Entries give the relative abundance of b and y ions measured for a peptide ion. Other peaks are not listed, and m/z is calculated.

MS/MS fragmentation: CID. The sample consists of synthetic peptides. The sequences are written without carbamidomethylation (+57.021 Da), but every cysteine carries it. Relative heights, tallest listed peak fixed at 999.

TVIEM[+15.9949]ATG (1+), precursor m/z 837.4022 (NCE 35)
395.159 116 "y_4"
443.250 58 "b_4"
524.202 203 "y_5"
590.285 261 "b_5"
637.286 290 "y_6"
661.323 912 "b_6"
762.370 999 "b_7"

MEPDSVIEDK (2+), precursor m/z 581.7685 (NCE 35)
261.090 290 "b_2"
262.140 40 "y_2"
345.687 20 "y_6++"
391.182 20 "y_3"
451.727 589 "y_8++"
473.170 20 "b_4"
504.266 40 "y_4"
516.248 20 "y_9++"
560.202 120 "b_5"
603.335 10 "y_5"
690.367 30 "y_6"
772.355 20 "b_7"
805.394 20 "y_7"
901.397 20 "b_8"
902.447 999 "y_8"
1016.424 10 "b_9"
1031.489 10 "y_9"

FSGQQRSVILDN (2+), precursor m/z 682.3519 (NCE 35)
235.108 30 "b_2"
248.088 110 "y_2"
361.172 210 "y_3"
420.188 30 "b_4"
445.728 30 "b_8++"
474.256 140 "y_4"
502.270 170 "b_9++"
536.791 20 "y_9++"
548.246 30 "b_5"
558.812 260 "b_10++"
565.302 30 "y_10++"
573.324 60 "y_5"
608.818 50 "y_11++"
616.325 999 "b_11++"
660.356 70 "y_6"
704.347 80 "b_6"
791.379 40 "b_7"
816.457 40 "y_7"
890.448 420 "b_8"
944.516 60 "y_8"
1003.532 809 "b_9"
1116.616 360 "b_10"
1129.596 10 "y_10"
1231.643 30 "b_11"

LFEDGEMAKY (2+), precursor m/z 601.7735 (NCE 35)
182.081 80 "y_1"
261.160 310 "b_2"
310.176 210 "y_2"
381.213 100 "y_3"
390.202 60 "b_3"
471.697 20 "y_8++"
505.229 100 "b_4"
511.237 40 "b_9++"
512.254 160 "y_4"
545.232 70 "y_9++"
562.251 20 "b_5"
641.296 30 "y_5"
691.293 110 "b_6"
698.318 180 "y_6"
813.345 320 "y_7"
822.334 90 "b_7"
893.371 360 "b_8"
942.387 999 "y_8"
1021.466 310 "b_9"
1089.456 90 "y_9"

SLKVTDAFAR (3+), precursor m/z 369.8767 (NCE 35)
175.119 80 "y_1"
197.116 290 "y_3++"
201.123 270 "b_2"
232.634 240 "y_4++"
246.156 959 "y_2"
265.171 60 "b_5++"
290.148 120 "y_5++"
322.684 320 "b_6++"
329.218 30 "b_3"
340.672 90 "y_6++"
358.203 899 "b_7++"
390.206 20 "y_7++"
393.224 999 "y_3"
428.287 50 "b_4"
431.737 180 "b_8++"
454.253 799 "y_8++"
464.262 260 "y_4"
467.256 40 "b_9++"
510.795 60 "y_9++"
529.334 80 "b_5"
579.289 70 "y_5"
644.361 270 "b_6"
715.398 230 "b_7"

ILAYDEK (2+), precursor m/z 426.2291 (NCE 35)
227.175 549 "b_2"
276.155 150 "y_2"
298.213 70 "b_3"
369.687 10 "y_6++"
391.182 20 "y_3"
554.246 130 "y_4"
576.303 150 "b_5"
625.283 999 "y_5"
738.367 170 "y_6"

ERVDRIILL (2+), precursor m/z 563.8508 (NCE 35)
245.186 60 "y_2"
286.151 40 "b_2"
328.677 70 "b_5++"
371.745 60 "y_6++"
385.219 60 "b_3"
441.761 190 "b_7++"
471.354 20 "y_4"
498.303 290 "b_8++"
499.329 999 "y_8++"
500.246 490 "b_4"
627.455 300 "y_5"
656.347 10 "b_5"
742.482 30 "y_6"
841.551 130 "y_7"

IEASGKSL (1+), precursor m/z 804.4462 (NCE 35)
243.134 50 "b_2"
314.171 70 "b_3"
347.229 80 "y_3"
401.203 150 "b_4"
404.250 70 "y_4"
458.225 230 "b_5"
491.282 180 "y_5"
562.320 619 "y_6"
586.320 809 "b_6"
673.352 999 "b_7"
691.362 150 "y_7"